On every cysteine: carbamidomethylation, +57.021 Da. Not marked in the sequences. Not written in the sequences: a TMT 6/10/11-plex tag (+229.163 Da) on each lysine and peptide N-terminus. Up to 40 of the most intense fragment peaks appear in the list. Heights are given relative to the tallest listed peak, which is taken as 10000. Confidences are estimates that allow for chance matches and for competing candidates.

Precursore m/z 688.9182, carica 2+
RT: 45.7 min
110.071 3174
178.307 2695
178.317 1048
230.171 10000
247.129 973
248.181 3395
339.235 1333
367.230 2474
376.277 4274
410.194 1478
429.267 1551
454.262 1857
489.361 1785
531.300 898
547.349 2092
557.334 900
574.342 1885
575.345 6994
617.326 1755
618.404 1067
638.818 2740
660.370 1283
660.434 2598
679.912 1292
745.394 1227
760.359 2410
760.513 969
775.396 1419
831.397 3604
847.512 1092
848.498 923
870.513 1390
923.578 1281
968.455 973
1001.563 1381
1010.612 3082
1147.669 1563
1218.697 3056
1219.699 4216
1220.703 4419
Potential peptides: {"HSYASILK": 0.99}
PTMs: only the fixed ones
Monoisotopic mass: 1375.8229 Da
Mass error: -0.8 ppm
Share of listed intensity explained: 39%
Backbone bonds with an ion: 6 of 7
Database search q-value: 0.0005
Order not shown by the fragments: A4-S5
Assigned peaks:
mz,ion
376.28,y1
489.36,y2
760.51,y5
923.58,y6
1010.61,y7
367.23,b1
454.26,b2
617.33,b3
775.40,b5
1001.56,b7
339.24,a1
679.91,prec-H2O++
110.07,imm. H
230.17,whole tag

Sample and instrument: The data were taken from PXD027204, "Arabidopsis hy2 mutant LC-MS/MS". The material is from Arabidopsis thaliana. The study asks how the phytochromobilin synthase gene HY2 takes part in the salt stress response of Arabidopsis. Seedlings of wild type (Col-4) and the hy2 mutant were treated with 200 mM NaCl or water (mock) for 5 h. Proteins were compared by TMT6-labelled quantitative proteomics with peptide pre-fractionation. Sample details: strain: Col-4; material: seedlings; genotype: wild type; medium: half-strength Murashige and Skoog, 1% sucrose, agar; fraction: 5. The digest was prepared with trypsin. The peptide ions were fragmented by HCD; the mass spectrometer was Orbitrap Fusion Lumos.